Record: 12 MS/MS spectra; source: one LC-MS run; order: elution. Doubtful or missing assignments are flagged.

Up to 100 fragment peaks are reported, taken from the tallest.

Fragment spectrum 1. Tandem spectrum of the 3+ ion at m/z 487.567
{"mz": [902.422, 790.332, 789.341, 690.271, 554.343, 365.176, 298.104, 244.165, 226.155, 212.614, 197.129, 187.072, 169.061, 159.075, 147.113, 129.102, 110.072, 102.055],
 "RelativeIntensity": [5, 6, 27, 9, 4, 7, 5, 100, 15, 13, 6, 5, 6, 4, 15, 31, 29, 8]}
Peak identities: a1 at 102.055, y1-H2O at 129.102, y1 at 147.113, a2 at 159.075, b2-H2O at 169.061, b2 at 187.072, y2-H2O at 226.155, y2 at 244.165, b3-H2O at 298.104
Match: EGEIVRDDSTDPK - 0.90
Share of listed intensity explained: 64%; Backbone bonds with an ion: 3 of 12; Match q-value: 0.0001; Precursor neutral mass: 1459.679 Da; Residues whose order the peaks leave open: E1-G2, E3-D11

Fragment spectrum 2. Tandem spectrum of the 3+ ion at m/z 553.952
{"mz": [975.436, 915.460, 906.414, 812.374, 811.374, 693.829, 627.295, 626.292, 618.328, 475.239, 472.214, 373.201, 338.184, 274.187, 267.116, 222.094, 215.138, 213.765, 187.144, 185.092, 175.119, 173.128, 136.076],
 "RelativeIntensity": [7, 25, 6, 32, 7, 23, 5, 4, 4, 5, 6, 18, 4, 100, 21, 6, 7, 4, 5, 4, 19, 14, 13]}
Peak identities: y1 at 175.119, y2 at 274.187, y6++ at 373.201, internal-DAER at 472.214, b12++ at 693.829, b8 at 915.460
Match: ETTQLRADAERDVR - 0.60
Precursor neutral mass: 1658.834 Da

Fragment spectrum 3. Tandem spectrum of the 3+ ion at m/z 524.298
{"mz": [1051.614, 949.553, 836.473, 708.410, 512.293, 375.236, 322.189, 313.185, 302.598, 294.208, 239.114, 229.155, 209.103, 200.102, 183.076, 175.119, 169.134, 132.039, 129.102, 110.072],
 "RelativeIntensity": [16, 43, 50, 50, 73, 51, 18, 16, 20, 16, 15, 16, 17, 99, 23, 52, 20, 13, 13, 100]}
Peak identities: Imm-H at 110.072, y1 at 175.119, b2-NH3 at 183.076, b2 at 200.102, internal-AH at 209.103, internal-HT at 239.114, b3 at 313.185, y3 at 375.236, y4 at 512.293, y6 at 708.410, y8 at 836.473, y9 at 949.553
Match: AQLAHTLGAPVHTVR - 0.99
Share of listed intensity explained: 82%; Backbone bonds with an ion: 8 of 14; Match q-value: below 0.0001; Precursor neutral mass: 1569.872 Da; Residues whose order the peaks leave open: A1-Q2, A4-T6, G8-A9, P10-V11, T13-V14

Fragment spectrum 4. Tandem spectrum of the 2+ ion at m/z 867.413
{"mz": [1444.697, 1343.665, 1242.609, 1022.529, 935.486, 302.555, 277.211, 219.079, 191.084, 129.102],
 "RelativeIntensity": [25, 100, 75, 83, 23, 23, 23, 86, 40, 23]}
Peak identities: a2 at 191.084, b2 at 219.079, y7 at 935.486, y8 at 1022.529, y10 at 1242.609, y11 at 1343.665, y12 at 1444.697
Match: SMATTGYSDLKEFQR - 0.90
Share of listed intensity explained: 86%; Backbone bonds with an ion: 6 of 14; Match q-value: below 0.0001; Precursor neutral mass: 1732.811 Da; Residues whose order the peaks leave open: S1-M2, G6-Y7, D9-R15

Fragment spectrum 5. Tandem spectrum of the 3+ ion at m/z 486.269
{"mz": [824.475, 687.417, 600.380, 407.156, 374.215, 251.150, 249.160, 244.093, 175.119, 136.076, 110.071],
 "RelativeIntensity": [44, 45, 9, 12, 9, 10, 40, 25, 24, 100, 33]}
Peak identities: Imm-H at 110.071, Imm-Y at 136.076, y1 at 175.119, internal-NE at 244.093, a2 at 249.160, internal-IH at 251.150, y3 at 374.215, internal-YNE at 407.156, y5 at 600.380, y6 at 687.417, y7 at 824.475
Match: IYNEIHSLIAQR - 0.90
Share of listed intensity explained: 100%; Backbone bonds with an ion: 5 of 11; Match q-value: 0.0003; Precursor neutral mass: 1455.785 Da; Residues whose order the peaks leave open: I1-I5, A10-Q11

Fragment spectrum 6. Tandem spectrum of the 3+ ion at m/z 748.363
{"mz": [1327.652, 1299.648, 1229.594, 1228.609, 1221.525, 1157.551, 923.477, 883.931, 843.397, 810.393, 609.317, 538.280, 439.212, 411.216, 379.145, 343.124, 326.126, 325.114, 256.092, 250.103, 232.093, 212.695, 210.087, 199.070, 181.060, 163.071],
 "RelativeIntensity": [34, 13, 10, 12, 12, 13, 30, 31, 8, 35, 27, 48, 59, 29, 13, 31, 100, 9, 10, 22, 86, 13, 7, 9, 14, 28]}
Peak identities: y2 at 163.071, y3-H2O at 232.093, y3 at 250.103, b3 at 326.126, y4 at 379.145, a4 at 411.216, b4 at 439.212, b5 at 538.280, b6 at 609.317, b8 at 810.393, b9 at 923.477, y13 at 1221.525
Match: MGHLVASNIVDASRDAGAVESGS - 0.90
Share of listed intensity explained: 70%; Backbone bonds with an ion: 10 of 22; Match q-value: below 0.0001; Precursor neutral mass: 2242.067 Da; Residues whose order the peaks leave open: M1-H3, S7-N8, D11-V19, G22-S23

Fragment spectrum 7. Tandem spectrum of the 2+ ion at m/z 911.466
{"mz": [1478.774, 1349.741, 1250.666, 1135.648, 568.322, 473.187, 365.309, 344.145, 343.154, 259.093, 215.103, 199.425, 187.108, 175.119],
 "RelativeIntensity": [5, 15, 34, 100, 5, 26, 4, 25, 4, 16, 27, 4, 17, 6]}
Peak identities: y1 at 175.119, a2 at 187.108, b2 at 215.103, internal-EE at 259.093, b3 at 344.145, b4 at 473.187, y10++ at 568.322, y10 at 1135.648, y11 at 1250.666, y12 at 1349.741, y13 at 1478.774
Match: DVEEVDPSSTLALYKR - 0.90
Share of listed intensity explained: 96%; Backbone bonds with an ion: 6 of 15; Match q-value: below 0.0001; Precursor neutral mass: 1820.917 Da; Residues whose order the peaks leave open: D1-V2, P7-K15

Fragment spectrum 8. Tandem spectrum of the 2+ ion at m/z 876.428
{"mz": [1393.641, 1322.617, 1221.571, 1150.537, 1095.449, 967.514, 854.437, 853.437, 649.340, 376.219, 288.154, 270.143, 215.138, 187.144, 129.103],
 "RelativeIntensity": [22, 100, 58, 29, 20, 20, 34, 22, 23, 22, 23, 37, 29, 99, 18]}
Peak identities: y1-H2O at 129.103, b3-H2O at 270.143, b3 at 288.154, y4 at 376.219, y7 at 649.340, y11 at 1150.537, y12 at 1221.571, y13 at 1322.617, y14 at 1393.641
Match: TSVAATAEDWATTAAASK - 0.90
Share of listed intensity explained: 60%; Backbone bonds with an ion: 7 of 17; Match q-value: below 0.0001; Precursor neutral mass: 1750.841 Da; Residues whose order the peaks leave open: T1-V3, E8-A11, T12-A14, A15-K18

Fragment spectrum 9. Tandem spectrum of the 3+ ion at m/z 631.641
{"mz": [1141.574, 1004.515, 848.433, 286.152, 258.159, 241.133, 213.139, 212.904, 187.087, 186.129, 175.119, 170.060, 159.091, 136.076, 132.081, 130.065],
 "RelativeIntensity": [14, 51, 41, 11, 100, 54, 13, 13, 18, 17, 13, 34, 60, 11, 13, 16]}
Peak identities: Imm-Y at 136.076, Imm-W at 159.091, y1 at 175.119, a2 at 258.159, b2 at 286.152, y7 at 848.433, y9 at 1004.515, y10 at 1141.574
Match: WVYTAMHGVGWETLSR - 0.90
Share of listed intensity explained: 63%; Backbone bonds with an ion: 5 of 15; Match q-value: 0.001; Precursor neutral mass: 1891.901 Da; Residues whose order the peaks leave open: W1-V2, Y3-M6, G8-V9, G10-S15

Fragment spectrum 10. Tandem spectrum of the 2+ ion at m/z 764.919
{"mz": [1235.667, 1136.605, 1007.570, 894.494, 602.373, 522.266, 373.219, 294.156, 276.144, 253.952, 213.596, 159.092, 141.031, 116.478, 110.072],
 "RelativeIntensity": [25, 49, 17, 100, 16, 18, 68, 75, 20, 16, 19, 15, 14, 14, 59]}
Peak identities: Imm-H at 110.072, b3-H2O at 276.144, b3 at 294.156, b5 at 522.266, y7 at 894.494, y8 at 1007.570, y9 at 1136.605, y10 at 1235.667
Match: GVHVEIPLQAYFR - 0.90
Share of listed intensity explained: 69%; Backbone bonds with an ion: 4 of 12; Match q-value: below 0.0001; Precursor neutral mass: 1527.823 Da; Residues whose order the peaks leave open: G1-H3, P7-R13

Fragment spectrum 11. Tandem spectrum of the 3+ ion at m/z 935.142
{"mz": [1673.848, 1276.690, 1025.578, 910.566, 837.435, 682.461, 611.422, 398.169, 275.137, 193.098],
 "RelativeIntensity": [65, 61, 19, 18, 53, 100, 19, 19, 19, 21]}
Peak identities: a2 at 193.098, y5 at 611.422, y6 at 682.461, y16++ at 837.435, y8 at 910.566, y9 at 1025.578, y12 at 1276.690, y16 at 1673.848
Match: GYYSGVAALFTPNADGGHDLDAPILIR - 0.60
Precursor neutral mass: 2802.404 Da

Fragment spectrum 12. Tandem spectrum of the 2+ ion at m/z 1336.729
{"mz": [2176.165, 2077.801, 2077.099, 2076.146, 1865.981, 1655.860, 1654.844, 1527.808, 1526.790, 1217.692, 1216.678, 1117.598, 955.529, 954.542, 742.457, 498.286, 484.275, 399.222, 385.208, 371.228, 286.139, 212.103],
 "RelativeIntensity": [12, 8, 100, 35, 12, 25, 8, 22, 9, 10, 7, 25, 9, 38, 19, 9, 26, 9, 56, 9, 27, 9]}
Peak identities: b3 at 286.139, a4 at 371.228, internal-DGLV at 385.208, b4 at 399.222, b5 at 498.286, y7 at 742.457, y9 at 954.542, y10 at 1117.598, y11 at 1216.678, y11 isotope at 1217.692, y13 at 1526.790, y15 at 1654.844
Match: IDGLVVPNPLGAFYVYPDVQGLLGR - 0.90
Share of listed intensity explained: 47%; Backbone bonds with an ion: 9 of 24; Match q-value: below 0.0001; Precursor neutral mass: 2671.443 Da; Residues whose order the peaks leave open: I1-G3, V6-L10, G11-A12, F13-Y14, P17-D18, V19-R25

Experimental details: The sample derives from Microbacterium sp. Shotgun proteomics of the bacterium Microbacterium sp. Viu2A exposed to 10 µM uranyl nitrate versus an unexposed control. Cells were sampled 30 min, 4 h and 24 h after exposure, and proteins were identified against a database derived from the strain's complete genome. Sample details: strain: Viu2A. For digestion, trypsin was used. What were the spectra measured on? Q Exactive HF.